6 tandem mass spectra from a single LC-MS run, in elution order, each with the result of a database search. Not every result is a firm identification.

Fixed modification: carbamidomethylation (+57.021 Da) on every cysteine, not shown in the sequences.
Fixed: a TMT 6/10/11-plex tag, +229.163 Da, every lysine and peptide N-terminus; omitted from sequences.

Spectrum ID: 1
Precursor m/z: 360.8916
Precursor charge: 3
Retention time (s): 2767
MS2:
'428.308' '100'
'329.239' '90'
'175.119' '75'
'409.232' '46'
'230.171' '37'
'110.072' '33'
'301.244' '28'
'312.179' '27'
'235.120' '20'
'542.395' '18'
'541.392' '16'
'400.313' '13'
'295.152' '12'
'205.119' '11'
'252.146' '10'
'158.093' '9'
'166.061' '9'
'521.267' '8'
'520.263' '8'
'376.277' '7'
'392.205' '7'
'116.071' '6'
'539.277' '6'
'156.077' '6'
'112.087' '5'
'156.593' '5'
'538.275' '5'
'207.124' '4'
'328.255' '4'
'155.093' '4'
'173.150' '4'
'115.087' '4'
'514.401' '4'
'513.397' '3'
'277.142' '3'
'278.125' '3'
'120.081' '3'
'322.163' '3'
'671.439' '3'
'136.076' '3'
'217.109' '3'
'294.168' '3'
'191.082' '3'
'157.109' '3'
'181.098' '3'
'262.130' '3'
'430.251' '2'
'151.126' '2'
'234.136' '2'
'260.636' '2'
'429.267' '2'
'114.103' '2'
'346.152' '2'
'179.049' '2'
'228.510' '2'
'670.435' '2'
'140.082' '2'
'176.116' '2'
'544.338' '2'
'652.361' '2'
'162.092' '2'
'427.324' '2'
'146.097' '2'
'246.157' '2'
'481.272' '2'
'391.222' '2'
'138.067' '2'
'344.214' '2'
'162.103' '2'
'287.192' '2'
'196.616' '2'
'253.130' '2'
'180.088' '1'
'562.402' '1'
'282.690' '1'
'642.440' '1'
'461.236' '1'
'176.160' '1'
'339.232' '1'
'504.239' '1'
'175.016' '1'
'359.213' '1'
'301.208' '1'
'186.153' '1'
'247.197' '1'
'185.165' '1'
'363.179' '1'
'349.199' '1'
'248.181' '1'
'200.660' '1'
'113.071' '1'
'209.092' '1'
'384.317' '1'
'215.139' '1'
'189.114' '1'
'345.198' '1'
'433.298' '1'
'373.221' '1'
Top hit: VVIEPHR picked at isotope +2 (confident)
Labelled peaks:
- H immonium, 110.072
- R-17 immonium, 112.087
- y2^2, 156.593
- y1-18, 157.109
- y1-17, 158.093
- y1, 175.119
- y3^2, 205.119
- int. PH-28, 207.124
- whole tag, 230.171
- int. PH, 235.120
- y4-18^2, 260.636
- y2-18, 294.168
- y2-17, 295.152
- a1, 301.244
- y2, 312.179
- b1, 329.239
- y3-18, 391.222
- y3-17, 392.205
- a2, 400.313
- y3, 409.232
- b2, 428.308
- a3, 513.397
- a3+i, 514.401
- y4-18, 520.263
- y4-18+i, 521.267
- y4, 538.275
- y4+i, 539.277
- b3, 541.392
- b3+i, 542.395
- a4, 642.440
- b4, 670.435
- b4+i, 671.439

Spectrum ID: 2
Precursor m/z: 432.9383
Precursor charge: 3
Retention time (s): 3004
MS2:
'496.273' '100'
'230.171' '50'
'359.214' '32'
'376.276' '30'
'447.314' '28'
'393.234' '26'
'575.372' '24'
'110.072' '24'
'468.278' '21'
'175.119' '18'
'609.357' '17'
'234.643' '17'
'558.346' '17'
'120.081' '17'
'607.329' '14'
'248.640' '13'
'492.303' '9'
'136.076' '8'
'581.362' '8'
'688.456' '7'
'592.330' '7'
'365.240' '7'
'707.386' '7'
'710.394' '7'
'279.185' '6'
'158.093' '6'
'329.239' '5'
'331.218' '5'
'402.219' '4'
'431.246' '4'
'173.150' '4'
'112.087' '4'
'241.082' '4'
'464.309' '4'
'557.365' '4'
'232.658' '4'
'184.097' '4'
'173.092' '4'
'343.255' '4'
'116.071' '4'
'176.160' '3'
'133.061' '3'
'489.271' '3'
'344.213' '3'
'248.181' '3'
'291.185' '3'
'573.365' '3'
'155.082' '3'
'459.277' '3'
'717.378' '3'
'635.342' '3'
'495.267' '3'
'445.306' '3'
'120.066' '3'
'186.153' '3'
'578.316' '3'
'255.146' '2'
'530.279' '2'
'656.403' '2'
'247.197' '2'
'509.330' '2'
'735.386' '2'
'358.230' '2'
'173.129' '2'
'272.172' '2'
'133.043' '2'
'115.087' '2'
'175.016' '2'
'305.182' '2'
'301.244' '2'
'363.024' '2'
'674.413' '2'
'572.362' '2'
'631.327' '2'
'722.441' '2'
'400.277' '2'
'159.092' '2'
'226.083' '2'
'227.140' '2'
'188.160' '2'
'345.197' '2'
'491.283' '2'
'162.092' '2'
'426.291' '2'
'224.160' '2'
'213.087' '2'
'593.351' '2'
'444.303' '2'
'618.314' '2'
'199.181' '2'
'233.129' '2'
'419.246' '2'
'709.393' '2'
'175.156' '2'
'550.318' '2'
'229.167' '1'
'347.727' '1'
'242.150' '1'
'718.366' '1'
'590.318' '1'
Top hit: EHIIQAK (confident)
Labelled peaks:
- H immonium, 110.072
- y2^2, 224.160
- whole tag, 230.171
- int. IQ, 242.150
- b2^2, 248.640
- b3^2, 305.182
- a1, 331.218
- b1, 359.214
- y1, 376.276
- y2, 447.314
- a2, 468.278
- b2, 496.273
- y3-18, 557.365
- y3-17, 558.346
- y3, 575.372
- a3, 581.362
- b3, 609.357
- y4, 688.456
- b4, 722.441

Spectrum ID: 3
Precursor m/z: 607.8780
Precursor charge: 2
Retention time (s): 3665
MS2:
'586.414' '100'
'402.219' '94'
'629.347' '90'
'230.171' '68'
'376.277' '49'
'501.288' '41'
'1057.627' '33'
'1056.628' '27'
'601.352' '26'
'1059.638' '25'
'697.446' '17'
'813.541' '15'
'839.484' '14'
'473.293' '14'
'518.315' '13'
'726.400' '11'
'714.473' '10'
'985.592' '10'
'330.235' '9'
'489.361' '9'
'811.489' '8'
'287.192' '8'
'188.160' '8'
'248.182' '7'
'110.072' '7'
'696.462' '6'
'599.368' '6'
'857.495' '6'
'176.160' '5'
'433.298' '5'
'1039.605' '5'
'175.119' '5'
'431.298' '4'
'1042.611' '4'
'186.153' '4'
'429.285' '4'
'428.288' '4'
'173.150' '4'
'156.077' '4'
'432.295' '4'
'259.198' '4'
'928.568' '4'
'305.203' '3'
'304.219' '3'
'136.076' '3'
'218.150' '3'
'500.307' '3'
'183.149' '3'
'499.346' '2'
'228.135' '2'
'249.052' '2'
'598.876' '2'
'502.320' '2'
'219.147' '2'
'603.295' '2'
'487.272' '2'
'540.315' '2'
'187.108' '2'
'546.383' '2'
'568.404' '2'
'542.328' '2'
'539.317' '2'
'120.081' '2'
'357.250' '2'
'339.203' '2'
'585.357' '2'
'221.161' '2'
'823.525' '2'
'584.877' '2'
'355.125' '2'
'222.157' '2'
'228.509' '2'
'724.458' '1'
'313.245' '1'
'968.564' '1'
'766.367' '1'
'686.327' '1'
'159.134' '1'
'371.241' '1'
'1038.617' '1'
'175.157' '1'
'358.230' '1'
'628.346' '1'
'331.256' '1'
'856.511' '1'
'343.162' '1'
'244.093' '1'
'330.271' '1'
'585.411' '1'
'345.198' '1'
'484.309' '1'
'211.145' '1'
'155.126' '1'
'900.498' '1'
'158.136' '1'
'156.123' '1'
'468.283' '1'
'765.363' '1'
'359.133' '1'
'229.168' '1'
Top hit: GDVQPLK (confident)
Labelled peaks:
- int. PL-28, 183.149
- int. PL, 211.145
- int. VQ, 228.135
- whole tag, 230.171
- a1, 259.198
- b1, 287.192
- int. QPL, 339.203
- int. DVQ, 343.162
- y1, 376.277
- b2, 402.219
- a3, 473.293
- y2, 489.361
- b3, 501.288
- y3-18, 568.404
- y3, 586.414
- p-18^2, 598.876
- p-17^2, 599.368
- a4, 601.352
- b4, 629.347
- y4-18, 696.462
- y4-17, 697.446
- y4, 714.473
- b5, 726.400
- a6, 811.489
- y5, 813.541
- b6, 839.484
- y6, 928.568

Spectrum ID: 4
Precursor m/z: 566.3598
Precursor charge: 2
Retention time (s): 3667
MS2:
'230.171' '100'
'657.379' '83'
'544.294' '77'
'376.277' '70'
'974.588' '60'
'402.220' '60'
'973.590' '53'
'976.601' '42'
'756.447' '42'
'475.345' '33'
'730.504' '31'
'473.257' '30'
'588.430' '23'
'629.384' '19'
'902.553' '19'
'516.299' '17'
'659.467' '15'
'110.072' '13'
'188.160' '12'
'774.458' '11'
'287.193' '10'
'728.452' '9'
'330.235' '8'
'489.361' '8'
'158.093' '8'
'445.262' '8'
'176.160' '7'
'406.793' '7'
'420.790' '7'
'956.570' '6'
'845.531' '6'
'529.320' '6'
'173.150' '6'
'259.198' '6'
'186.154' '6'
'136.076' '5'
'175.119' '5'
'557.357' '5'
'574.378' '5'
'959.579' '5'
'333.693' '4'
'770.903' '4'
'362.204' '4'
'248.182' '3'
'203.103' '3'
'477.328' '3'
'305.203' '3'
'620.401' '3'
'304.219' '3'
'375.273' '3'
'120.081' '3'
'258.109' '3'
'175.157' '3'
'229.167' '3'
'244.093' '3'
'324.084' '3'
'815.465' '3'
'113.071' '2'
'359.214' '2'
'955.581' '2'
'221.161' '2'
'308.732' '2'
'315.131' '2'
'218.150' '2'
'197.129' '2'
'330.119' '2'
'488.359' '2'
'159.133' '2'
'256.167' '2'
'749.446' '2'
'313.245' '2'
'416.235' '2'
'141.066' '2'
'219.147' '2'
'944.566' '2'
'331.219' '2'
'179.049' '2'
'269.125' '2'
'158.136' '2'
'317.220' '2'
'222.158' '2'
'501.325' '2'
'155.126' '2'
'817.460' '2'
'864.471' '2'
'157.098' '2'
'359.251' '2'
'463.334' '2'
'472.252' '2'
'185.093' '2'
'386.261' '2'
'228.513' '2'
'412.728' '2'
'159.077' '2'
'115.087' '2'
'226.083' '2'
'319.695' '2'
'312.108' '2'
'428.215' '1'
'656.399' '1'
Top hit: GDAALVK (confident)
Labelled peaks:
- whole tag, 230.171
- int. AAL, 256.167
- int. DAA, 258.109
- a1, 259.198
- b1, 287.193
- y4^2, 330.235
- y1-17, 359.251
- y1, 376.277
- b2, 402.220
- a3, 445.262
- b3, 473.257
- y2, 475.345
- a4, 516.299
- b4, 544.294
- p-18^2, 557.357
- y3, 588.430
- a5, 629.384
- b5, 657.379
- y4, 659.467
- a6, 728.452
- y5, 730.504
- b6, 756.447
- y6, 845.531

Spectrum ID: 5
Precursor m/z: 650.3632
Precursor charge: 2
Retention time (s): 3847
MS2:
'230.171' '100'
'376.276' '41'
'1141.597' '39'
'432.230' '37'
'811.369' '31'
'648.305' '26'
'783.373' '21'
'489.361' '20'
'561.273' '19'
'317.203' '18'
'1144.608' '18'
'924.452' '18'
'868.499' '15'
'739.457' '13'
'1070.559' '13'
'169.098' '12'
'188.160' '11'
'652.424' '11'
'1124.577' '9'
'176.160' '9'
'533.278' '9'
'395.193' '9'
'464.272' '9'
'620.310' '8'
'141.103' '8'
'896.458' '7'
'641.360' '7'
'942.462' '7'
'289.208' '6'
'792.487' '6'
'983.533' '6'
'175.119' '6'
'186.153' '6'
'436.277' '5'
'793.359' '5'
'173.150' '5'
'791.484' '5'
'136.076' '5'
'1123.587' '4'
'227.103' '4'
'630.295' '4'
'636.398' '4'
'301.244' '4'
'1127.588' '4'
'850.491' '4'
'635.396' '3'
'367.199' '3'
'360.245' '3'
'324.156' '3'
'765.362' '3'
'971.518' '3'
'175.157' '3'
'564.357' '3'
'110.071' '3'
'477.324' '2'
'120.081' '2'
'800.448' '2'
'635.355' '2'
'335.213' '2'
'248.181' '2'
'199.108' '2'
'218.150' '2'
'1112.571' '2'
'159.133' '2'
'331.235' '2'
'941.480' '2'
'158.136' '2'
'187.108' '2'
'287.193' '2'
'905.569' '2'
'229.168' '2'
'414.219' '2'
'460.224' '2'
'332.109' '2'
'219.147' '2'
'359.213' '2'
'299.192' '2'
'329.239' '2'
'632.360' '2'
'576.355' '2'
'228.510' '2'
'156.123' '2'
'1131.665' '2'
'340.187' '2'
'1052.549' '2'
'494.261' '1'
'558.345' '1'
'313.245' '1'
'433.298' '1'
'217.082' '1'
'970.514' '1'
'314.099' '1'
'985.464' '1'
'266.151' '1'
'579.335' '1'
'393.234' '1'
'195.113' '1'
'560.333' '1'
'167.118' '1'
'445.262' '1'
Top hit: SDESYLK (confident)
Labelled peaks:
- Y immonium, 136.076
- int. ES, 217.082
- whole tag, 230.171
- a1, 289.208
- int. DES-18, 314.099
- b1, 317.203
- int. DES, 332.109
- y1, 376.276
- b2-18, 414.219
- b2, 432.230
- y2, 489.361
- a3, 533.278
- b3, 561.273
- a4, 620.310
- b4-18, 630.295
- y3-17, 635.396
- p-18^2, 641.360
- b4, 648.305
- y3, 652.424
- y4, 739.457
- a5, 783.373
- b5-18, 793.359
- b5, 811.369
- y5-18, 850.491
- y5, 868.499
- a6, 896.458
- b6, 924.452
- y6, 983.533

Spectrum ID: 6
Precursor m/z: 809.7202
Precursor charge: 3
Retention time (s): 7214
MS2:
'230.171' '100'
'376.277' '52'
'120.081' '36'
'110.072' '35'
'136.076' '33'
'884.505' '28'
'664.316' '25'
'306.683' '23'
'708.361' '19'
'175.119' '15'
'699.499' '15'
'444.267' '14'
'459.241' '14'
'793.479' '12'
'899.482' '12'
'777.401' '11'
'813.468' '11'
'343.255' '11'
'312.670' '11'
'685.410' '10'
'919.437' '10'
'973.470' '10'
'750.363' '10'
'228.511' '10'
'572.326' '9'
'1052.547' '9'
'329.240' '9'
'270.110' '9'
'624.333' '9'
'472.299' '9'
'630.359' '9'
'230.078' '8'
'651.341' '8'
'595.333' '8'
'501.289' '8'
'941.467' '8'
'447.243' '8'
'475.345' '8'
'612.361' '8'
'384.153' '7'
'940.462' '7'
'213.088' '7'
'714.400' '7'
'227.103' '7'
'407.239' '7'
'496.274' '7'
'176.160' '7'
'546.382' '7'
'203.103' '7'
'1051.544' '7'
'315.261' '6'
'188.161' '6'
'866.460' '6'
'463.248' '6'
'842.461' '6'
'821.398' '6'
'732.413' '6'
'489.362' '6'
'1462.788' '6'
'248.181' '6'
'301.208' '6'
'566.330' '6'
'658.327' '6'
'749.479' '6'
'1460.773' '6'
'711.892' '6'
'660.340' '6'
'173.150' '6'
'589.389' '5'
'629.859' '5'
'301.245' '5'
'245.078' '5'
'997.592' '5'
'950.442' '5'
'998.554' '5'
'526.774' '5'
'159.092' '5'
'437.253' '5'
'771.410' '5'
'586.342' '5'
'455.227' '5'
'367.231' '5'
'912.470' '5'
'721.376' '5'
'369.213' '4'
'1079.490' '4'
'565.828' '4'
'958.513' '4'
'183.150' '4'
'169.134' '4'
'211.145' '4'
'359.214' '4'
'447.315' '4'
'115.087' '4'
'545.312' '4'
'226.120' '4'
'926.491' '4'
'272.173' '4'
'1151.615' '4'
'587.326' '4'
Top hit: GDFDLYPQ(+0.98)GYDPTDPSRPR picked at isotope +1 (possible); GDFDLYPQGYDPTDPSRPR picked at isotope +2 (unlikely)
Labelled peaks, taking the likeliest candidate:
- F immonium, 120.081
- Y immonium, 136.076
- y1, 175.119
- whole tag, 230.171
- y2, 272.173
- y5^2, 306.683
- y8^2, 463.248
- y5-17, 595.333
- y5, 612.361
- b4, 664.316
- b5, 777.401
- a6, 912.470
- b6, 940.462
- b6+i, 941.467

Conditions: Sample organism: Saccharomyces cerevisiae. Recorded for this sample: strain: BY4743 (diploid); material: isolated nuclei. Digest: trypsin. Data acquired on Q Exactive.